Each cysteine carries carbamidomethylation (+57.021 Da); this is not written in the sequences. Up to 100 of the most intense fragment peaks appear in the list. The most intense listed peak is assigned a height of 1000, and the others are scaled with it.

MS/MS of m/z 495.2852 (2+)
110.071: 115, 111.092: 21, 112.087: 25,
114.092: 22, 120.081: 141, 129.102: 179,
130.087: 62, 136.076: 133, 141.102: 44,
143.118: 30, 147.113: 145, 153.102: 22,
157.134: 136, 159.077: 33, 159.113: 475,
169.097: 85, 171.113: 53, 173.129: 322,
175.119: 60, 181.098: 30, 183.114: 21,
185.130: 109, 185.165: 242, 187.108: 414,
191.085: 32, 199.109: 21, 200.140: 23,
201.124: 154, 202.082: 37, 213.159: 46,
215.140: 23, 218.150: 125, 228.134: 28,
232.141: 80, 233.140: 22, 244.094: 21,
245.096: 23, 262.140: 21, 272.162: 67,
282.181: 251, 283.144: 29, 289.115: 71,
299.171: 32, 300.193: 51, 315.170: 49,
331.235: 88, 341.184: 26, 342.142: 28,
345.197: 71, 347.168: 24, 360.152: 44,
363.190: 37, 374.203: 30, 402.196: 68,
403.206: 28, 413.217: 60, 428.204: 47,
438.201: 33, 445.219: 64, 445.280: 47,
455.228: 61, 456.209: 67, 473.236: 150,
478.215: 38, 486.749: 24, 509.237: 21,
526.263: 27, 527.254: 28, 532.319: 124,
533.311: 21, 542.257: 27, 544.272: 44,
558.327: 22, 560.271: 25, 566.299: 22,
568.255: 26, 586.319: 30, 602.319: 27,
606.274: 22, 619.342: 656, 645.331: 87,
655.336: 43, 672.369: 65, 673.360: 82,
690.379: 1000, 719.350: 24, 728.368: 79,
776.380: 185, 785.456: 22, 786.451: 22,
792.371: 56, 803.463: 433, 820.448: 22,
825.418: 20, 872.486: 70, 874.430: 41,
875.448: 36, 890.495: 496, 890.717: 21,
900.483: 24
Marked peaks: y1-H2O 129.102, y1-NH3 130.087, y1 147.113, int(LA-CO) 157.134, int(AS) 159.077, a2 159.113, b2-H2O 169.097, int(LA) 185.130, b2 187.108, y2-H2O 200.140, y2-NH3 201.124, int(SN) 202.082, y2 218.150, int(NL) 228.134, int(SLA) 272.162, b3-H2O 282.181, int(SSN) 289.115, int(NLA) 299.171, b3 300.193, y3 331.235, int(ASSN) 360.152, int(SSNL) 402.196, y4 445.280, y6-NH3 602.319, y6 619.342, y7-H2O 672.369, y7-NH3 673.360, y7 690.379, y8-H2O 785.456, y8 803.463, y9-H2O 872.486, y9 890.495
Interpretation: VSLASSNLAK, probability 99%
Elemental formula: C42H76N12O15 | Precursor mass error: +0.5 ppm | Share of listed intensity explained: 61% | Cleavages seen: 8 of 9 | Taxon: Bombyx mori | Order taken from the database: none
Likely co-fragmented peptide: LVGLQDTDK/2 at m/z 494.77, with b2 213.159, y2 262.140, y3 363.190, y4 478.215, y5 606.274, y7 776.380, y8 875.448

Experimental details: The material is from Bombyx mori. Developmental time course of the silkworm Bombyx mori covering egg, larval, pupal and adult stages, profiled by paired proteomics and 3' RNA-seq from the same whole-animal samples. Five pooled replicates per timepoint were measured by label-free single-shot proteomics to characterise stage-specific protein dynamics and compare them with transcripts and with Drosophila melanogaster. Conditions of this sample: material: whole animal; time: egg, freshly laid (white); stage: egg. Proteins were proteolysed with trypsin. Instrument and fragmentation method: Orbitrap Exploris 480, HCD.